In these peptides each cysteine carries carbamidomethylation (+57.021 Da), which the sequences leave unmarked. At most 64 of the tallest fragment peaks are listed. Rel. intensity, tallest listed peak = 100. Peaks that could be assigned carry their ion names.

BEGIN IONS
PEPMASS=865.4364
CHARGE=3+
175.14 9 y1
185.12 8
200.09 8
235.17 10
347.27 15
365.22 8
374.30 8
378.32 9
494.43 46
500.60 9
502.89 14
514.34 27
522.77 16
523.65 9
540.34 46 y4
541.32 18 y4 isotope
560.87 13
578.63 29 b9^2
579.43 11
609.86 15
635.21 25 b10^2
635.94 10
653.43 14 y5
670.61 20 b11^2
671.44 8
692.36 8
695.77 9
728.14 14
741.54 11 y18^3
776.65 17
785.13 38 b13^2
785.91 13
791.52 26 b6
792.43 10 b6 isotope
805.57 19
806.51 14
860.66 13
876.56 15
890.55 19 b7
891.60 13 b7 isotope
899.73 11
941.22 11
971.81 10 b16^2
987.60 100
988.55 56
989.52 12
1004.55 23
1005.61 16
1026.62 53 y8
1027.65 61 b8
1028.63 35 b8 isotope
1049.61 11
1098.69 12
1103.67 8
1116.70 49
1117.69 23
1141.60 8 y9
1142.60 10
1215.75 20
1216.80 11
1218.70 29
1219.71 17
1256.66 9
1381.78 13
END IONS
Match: KEDRFDVHQLANDPYLLPHMR (99%)
Elemental formula: C115H176N34O33S
Precursor error: +0.5 ppm
Protein match: Serine/threonine-protein kinase tousled-like 1 (TLK1, Q9UKI8)
Location: 719-739
Taxon: Homo sapiens
Neutral mass: 2593.287 Da
Order not shown by the fragments: K1-D3, R4-D6, P14-L16, P18-M20

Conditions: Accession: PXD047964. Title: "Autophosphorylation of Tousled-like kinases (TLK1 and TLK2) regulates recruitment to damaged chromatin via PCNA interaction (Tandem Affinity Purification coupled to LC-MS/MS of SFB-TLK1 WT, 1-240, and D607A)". The sample derives from Homo sapiens. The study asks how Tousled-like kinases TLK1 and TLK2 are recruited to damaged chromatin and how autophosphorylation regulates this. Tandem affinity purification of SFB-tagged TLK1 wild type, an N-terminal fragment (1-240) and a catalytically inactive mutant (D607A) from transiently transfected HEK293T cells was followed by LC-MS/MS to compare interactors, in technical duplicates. Conditions of this sample: strain: HEK293T; material: cells; treatment: tandem affinity purification with SFB-TLK1 bait; extract: streptavidin and S-protein affinity purified complexes. The digestion used trypsin. Mass spectrometer: Orbitrap Fusion Lumos. Expect fragment mass errors of up to 0.5 m/z.